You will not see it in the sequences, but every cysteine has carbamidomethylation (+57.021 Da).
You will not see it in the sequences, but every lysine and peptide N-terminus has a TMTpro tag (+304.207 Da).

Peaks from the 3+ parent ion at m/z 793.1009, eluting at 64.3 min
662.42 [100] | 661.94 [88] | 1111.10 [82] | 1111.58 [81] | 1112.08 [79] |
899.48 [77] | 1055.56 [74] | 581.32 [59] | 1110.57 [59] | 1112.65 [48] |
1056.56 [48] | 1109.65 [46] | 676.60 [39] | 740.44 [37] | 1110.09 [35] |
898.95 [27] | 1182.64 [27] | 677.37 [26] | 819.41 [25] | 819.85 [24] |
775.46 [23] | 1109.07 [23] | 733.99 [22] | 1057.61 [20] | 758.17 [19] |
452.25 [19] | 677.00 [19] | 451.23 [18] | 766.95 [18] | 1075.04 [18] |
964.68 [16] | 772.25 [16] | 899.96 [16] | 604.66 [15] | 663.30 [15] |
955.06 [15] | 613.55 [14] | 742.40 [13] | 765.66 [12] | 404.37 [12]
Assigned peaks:
451.23  y1
740.44  y3
1055.56  y6
899.48  y10(2+)
452.25  b1
581.32  b2
775.46  b4
604.66  b5(2+)
661.94  b6(2+)
819.41  b9(2+)
1056.56  y6 iso1
Best candidate: FEPPKN[+0.9840]SIDECK
Assignment confidence: 95%
Other possibilities: n/a
Mods: deamidation on N6; Elemental formula: C87[13C]21H172N18[15N]6O32S; Monoisotopic mass: 2376.2817 Da; Share of listed intensity explained: 34%; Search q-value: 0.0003; Protein: DNA-directed RNA polymerase subunit beta (rpoB, A0A291QE99); Protein positions: 100-111; Taxon: Streptomyces formicae; Measured neutral mass: 2376.281 Da

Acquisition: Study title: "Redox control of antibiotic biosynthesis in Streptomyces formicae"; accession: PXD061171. The sample originates from Streptomyces formicae. Sample conditions: material: whole-cell biomass; medium: SFM agar; time: 5 days growth. Proteins were subjected to digestion with trypsin. Note that the data were acquired on Orbitrap Eclipse with CID fragmentation. Fragments were measured at unit resolution, so match them within 0.5 m/z.